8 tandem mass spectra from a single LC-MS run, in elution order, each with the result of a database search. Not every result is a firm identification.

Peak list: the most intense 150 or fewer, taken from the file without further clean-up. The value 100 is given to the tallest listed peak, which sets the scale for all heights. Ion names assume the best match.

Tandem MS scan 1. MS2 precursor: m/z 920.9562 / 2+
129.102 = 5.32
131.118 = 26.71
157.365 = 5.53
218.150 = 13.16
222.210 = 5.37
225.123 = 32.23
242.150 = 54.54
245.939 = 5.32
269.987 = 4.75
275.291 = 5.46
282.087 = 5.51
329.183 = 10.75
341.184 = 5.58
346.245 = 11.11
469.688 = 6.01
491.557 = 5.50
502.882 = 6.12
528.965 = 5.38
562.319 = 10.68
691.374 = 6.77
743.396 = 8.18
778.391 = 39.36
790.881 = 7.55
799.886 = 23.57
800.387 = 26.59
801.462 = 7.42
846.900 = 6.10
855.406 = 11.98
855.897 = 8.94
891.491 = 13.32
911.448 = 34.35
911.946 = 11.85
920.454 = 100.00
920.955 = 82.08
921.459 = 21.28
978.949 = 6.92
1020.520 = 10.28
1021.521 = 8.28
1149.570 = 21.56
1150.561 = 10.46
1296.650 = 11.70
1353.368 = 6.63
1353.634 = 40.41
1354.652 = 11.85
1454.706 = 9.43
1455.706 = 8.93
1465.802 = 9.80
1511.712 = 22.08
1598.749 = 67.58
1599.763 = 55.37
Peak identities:
218.150	y2 +AK
346.245	y3 +K
562.319	y5 +SE
691.374	y6 +E
778.391	y7 +S
891.491	y8 +L
1020.520	y9 +E
1149.570	y10 +E
1296.650	y11 +F
1353.634	y12 +G
1454.706	y13 +T
1511.712	y14 +G
1598.749	y15 +S
799.886	y15 2+
242.150	b2 +LQ
329.183	b3 +S
129.102	y1-H2O
790.881	y15-H2O 2+
855.406	y16-NH3 2+
225.123	b2-NH3
911.448	precursor-H2O 2+
920.454	precursor 2+
800.387	y15 2+ isotope
911.946	precursor-H2O 2+ isotope
920.955	precursor 2+ isotope
921.459	precursor 2+ 2nd isotope
1021.521	y9 isotope
1455.706	y13 isotope
1599.763	y15 isotope
Ranked matches:
#1 LQSGTGFEELSESEKAK as its M+1 isotope (99%)
Theoretical neutral mass: 1838.8898 Da; Protein: FMN-dependent NADH:quinone oxidoreductase 2 (azoR2, O32224); Location: 63-79

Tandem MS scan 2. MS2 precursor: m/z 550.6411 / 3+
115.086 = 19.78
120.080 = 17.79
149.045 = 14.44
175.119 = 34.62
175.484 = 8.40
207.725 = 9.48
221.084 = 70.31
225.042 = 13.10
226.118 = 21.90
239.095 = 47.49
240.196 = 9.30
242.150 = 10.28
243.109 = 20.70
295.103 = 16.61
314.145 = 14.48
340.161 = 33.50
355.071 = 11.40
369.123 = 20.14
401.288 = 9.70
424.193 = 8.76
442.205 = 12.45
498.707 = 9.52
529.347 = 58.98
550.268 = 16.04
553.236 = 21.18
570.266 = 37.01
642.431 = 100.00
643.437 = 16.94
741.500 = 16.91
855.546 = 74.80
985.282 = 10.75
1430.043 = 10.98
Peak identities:
175.119	y1 +R
401.288	y3 +LL
529.347	y4 +Q
642.431	y5 +L
741.500	y6 +V
855.546	y7 +N
314.145	b3 +QAN
442.205	b4 +Q
570.266	b5 +Q
424.193	b4-H2O
553.236	b5-NH3
226.118	int(QP)
242.150	int(LQ)
243.109	int(NQ)
340.161	int(PQN)
643.437	y5 isotope
Ranked matches:
#1 QANQQPQNVLQLLR (99%)
Theoretical neutral mass: 1648.9009 Da

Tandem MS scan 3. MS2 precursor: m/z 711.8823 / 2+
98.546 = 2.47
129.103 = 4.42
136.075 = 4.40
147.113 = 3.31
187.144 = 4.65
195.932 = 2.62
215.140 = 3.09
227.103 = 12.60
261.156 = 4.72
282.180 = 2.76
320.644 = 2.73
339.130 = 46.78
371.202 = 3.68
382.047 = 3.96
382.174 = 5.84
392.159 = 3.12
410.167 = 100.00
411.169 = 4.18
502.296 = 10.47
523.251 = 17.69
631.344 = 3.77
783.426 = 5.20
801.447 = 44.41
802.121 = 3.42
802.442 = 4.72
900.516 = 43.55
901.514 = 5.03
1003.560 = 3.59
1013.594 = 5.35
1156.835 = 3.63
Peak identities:
147.113	y1 +K
261.156	y2 +N
502.296	y4 +LQ
631.344	y5 +E
801.447	y7 +GI
900.516	y8 +V
1013.594	y9 +L
339.130	b4
410.167	b5 +A
523.251	b6 +L
129.103	y1-H2O
371.202	y3-H2O
392.159	b5-H2O
382.174	a5
282.180	int(PAL)
411.169	b5 isotope
901.514	y8 isotope
Ranked matches:
#1 SN[Ammonia-loss]GPALVGIELQNK (70%)
#2 other (30%)

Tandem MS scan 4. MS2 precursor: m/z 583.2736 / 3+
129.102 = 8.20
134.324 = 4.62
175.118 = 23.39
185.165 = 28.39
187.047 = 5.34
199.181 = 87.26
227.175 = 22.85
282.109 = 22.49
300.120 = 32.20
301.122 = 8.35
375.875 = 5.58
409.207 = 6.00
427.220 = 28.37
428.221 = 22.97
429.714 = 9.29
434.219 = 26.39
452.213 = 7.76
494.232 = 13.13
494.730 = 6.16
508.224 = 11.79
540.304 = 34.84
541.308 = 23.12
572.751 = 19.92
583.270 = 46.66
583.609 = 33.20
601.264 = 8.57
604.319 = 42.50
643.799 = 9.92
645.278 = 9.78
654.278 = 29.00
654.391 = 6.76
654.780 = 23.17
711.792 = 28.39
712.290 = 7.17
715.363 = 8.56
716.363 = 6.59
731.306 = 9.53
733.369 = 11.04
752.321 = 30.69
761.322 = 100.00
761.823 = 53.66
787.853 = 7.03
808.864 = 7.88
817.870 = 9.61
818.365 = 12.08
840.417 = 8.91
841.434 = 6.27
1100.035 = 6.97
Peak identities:
175.118	y1 +R
434.219	y4 +AGM
604.319	y6 +GL
733.369	y7 +E
654.278	y11 2+
711.792	y12 2+ +D
761.322	y13 2+ +V
817.870	y14 2+ +I
227.175	b2 +LI
715.363	y7-H2O
645.278	y11-H2O 2+
752.321	y13-H2O 2+
808.864	y14-H2O 2+
199.181	a2
654.780	y11 2+ isotope
712.290	y12 2+ isotope
716.363	y7-H2O isotope
761.823	y13 2+ isotope
818.365	y14 2+ isotope
Ranked matches:
#1 LIVDLMYEEGLAGMR with a calcium ion in place of two protons (+37.947 Da); the site is not settled (90%)
Protein: Ketol-acid reductoisomerase (NADP(+)) (ilvC, P37253); Location: 233-247

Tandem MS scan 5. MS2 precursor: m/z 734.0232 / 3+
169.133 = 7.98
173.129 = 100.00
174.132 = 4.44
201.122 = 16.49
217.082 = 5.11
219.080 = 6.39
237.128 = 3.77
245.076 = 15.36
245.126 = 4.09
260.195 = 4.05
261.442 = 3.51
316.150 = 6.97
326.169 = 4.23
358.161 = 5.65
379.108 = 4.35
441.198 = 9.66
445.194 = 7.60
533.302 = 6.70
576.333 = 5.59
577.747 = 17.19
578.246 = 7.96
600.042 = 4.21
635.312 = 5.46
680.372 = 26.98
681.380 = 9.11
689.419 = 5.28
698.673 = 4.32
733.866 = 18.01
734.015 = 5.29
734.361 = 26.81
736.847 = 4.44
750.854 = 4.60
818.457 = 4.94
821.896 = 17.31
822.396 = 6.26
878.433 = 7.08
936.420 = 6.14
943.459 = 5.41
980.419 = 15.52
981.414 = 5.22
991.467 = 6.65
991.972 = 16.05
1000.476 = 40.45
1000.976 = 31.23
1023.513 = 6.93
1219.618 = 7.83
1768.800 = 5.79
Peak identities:
260.195	y2 +LK
576.333	y5 +TTN
689.419	y6 +I
818.457	y7 +E
736.847	y13 2+
821.896	y15 2+ +VA
878.433	y16 2+ +I
1000.476	y18 2+ +DE
201.122	b2 +SI
316.150	b3 +D
445.194	b4 +E
991.467	y18-H2O 2+
991.972	y18-NH3 2+
173.129	a2
217.082	int(DE-CO)
245.076	int(DE)
358.161	int(IDE)
174.132	a2 isotope
822.396	y15 2+ isotope
1000.976	y18 2+ isotope
Ranked matches:
#1 SIDEIVASSVDVEEITTNLK and a calcium ion in place of two protons (+37.947 Da), position not fixed by the fragments (40%)
#2 other (60%)

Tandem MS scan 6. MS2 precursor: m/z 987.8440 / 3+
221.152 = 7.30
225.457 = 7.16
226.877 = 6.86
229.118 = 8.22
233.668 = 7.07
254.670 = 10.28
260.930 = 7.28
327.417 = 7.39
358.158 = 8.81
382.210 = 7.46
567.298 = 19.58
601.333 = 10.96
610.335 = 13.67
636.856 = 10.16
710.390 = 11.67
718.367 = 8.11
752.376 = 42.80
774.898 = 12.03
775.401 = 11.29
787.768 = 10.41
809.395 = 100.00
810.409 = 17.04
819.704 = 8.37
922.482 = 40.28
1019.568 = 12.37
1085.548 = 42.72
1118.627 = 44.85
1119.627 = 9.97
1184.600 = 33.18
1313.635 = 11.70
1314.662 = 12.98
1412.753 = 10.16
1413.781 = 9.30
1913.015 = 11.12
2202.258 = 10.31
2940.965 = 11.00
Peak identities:
567.298	y4
752.376	y6 +GQ
809.395	y7 +G
922.482	y8 +L
1085.548	y9 +Y
1184.600	y10 +V
1313.635	y11 +E
1019.568	b11
1118.627	b12 +V
610.335	b13 2+ +T
710.390	b15 2+ +AE
774.898	b16 2+ +E
601.333	b13-H2O 2+
636.856	b14-H2O 2+
229.118	int(EV)
358.158	int(EEV)
775.401	b16 2+ isotope
1119.627	b12 isotope
Ranked matches:
#1 IIGAIGHSAAQVTAEEVEVYLGGQC[Carbamidomethyl]LFK as its M+1 isotope (90%)
Theoretical neutral mass: 2959.5113 Da; Protein: Arginine biosynthesis bifunctional protein ArgJ (argJ, P36843); Location: 325-352

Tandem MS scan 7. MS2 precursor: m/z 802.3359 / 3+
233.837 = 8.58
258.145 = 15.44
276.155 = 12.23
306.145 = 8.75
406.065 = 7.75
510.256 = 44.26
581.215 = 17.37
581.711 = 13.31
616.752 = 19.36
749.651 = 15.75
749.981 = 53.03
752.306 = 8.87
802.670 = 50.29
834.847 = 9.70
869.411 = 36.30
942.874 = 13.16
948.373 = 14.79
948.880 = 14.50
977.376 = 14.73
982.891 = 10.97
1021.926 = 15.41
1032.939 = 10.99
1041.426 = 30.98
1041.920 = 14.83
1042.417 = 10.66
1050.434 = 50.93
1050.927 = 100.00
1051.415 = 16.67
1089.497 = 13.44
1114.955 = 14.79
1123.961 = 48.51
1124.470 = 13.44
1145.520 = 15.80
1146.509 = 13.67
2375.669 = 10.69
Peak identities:
276.155	y2 +EK
510.256	y4 +SF
869.411	y7 +MLD
1145.520	y9 +FE
942.874	y16 2+
1021.926	y18 2+ +GT
1050.434	y19 2+ +G
1123.961	y20 2+ +F
749.651	y20 3+
306.145	b3 +SAF
258.145	y2-H2O
1041.426	y19-H2O 2+
1114.955	y20-H2O 2+
1041.920	y19-H2O 2+ isotope
1042.417	y19-H2O 2+ 2nd isotope
1050.927	y19 2+ isotope
1124.470	y20 2+ isotope
Ranked matches:
#1 SAFGGTSESGQNVFEMLDSFEK + a calcium ion in place of two protons (+37.947 Da) (site open) (40%)
#2 other (60%)

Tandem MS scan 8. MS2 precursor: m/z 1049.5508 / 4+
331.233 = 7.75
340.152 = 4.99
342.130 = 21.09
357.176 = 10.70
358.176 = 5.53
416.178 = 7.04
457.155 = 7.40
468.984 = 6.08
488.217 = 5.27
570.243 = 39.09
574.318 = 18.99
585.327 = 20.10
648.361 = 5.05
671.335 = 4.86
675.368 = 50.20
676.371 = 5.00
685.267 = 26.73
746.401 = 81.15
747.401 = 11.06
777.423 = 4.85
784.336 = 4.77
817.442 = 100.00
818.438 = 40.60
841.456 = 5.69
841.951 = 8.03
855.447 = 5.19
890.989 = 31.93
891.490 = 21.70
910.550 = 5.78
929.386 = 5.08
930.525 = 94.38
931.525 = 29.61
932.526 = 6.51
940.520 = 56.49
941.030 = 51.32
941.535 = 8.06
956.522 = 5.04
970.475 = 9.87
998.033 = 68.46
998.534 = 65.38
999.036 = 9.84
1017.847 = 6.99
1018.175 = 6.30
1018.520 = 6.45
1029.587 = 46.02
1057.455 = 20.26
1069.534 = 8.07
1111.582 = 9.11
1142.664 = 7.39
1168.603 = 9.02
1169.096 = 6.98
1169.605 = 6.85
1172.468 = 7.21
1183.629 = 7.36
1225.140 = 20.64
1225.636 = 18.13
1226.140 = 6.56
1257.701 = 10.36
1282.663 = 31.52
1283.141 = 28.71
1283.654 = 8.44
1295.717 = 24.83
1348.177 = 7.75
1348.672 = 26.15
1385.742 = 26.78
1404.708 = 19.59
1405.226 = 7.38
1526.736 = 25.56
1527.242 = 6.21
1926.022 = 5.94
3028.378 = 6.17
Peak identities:
331.233	y3 +ALK
574.318	y5 +NE
675.368	y6 +T
746.401	y7 +A
817.442	y8 +A
930.525	y9 +L
1029.587	y10 +V
1142.664	y11 +L
1257.701	y12 +D
1385.742	y13 +Q
855.447	b8
970.475	b9 +D
1069.534	b10 +V
1295.717	b12 +II
648.361	b12 2+
841.456	b15 2+ +KEE
890.989	b16 2+ +V
940.520	b17 2+ +V
998.033	b18 2+ +D
1168.603	b21 2+ +PED
1225.140	b22 2+ +I
1282.663	b23 2+ +D
1348.177	b24 2+ +M
1404.708	b25 2+ +L
1017.847	b27 3+ +QD
342.130	int(DPE)
357.176	int(LQD)
416.178	int(ATNE)
457.155	int(DPED)
488.217	int(DMLQ)
570.243	int(PEDID)
358.176	int(LQD) isotope
676.371	y6 isotope
747.401	y7 isotope
841.951	b15 2+ isotope
891.490	b16 2+ isotope
931.525	y9 isotope
932.526	y9 2nd isotope
941.030	b17 2+ isotope
941.535	b17 2+ 2nd isotope
998.534	b18 2+ isotope
999.036	b18 2+ 2nd isotope
1018.175	b27 3+ isotope
1169.096	b21 2+ isotope
1169.605	b21 2+ 2nd isotope
1225.636	b22 2+ isotope
1226.140	b22 2+ 2nd isotope
1348.672	b24 2+ isotope
Ranked matches:
#1 AN[Deamidated]GQKEILDVIIKEEVVDPEDIDMLQDLVLAATNEALK as its M+2 isotope (85%)
#2 other (15%)
Theoretical neutral mass: 4192.1712 Da; Protein: Nucleoid-associated protein YaaK (yaaK, P24281); Location: 47-84

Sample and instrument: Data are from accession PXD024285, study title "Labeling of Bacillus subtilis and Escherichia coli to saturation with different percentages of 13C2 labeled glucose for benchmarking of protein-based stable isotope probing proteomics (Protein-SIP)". The study covers Escherichia coli and Bacillus subtilis subsp. subtilis 6051-HGW. Experimental condition: strain: ATCC 6051; material: cells; medium: Bacillus minimal medium with glucose; treatment: glucose-2-13C labeling; dose: 0% 13C2 glucose (natural abundance). Digestion was done with trypsin. Setup: Q Exactive Plus, HCD.